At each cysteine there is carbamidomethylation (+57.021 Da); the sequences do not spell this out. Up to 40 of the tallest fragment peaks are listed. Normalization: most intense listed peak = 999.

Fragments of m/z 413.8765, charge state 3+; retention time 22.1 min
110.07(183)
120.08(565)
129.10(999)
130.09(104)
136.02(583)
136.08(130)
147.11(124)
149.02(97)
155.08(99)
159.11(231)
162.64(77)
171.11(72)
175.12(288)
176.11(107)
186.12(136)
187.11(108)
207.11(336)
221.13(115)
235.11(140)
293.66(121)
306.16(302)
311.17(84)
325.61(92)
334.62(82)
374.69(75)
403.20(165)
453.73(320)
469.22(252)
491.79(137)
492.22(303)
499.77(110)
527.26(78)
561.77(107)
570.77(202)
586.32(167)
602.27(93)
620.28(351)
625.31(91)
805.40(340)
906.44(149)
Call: VSFTGKQGEMR
Reliability: near certain
Close rivals: none
Calculated mass: 1238.6078 Da | Explained intensity: 53% | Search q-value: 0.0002 | Protein match: Structural maintenance of chromosomes protein 3 (SMC3, Q9UQE7) | Residues: 1100-1110 | Measured neutral mass: 1238.608 Da
Labelled peaks:
y1 +R	175.12
y2 +M	306.16
y4 +GE	492.22
y5 +Q	620.28
y6++ +K	374.69
y7 +G	805.40
y7++	403.20
y8 +T	906.44
y8++	453.73
y9++ +F	527.26
y10++ +S	570.77
b2 +VS	187.11
y5-H2O	602.27
y10-H2O++	561.77
a2	159.11
int GK	186.12
int SF-CO	207.11
int SF	235.11
F immonium	120.08

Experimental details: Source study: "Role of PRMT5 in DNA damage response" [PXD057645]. Sample: Homo sapiens. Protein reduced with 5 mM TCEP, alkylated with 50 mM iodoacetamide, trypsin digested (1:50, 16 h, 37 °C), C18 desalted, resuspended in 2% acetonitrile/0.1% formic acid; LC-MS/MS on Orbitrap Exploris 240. Enzymatic digestion was performed using trypsin. MS/MS on Orbitrap Exploris 240, fragmentation by HCD.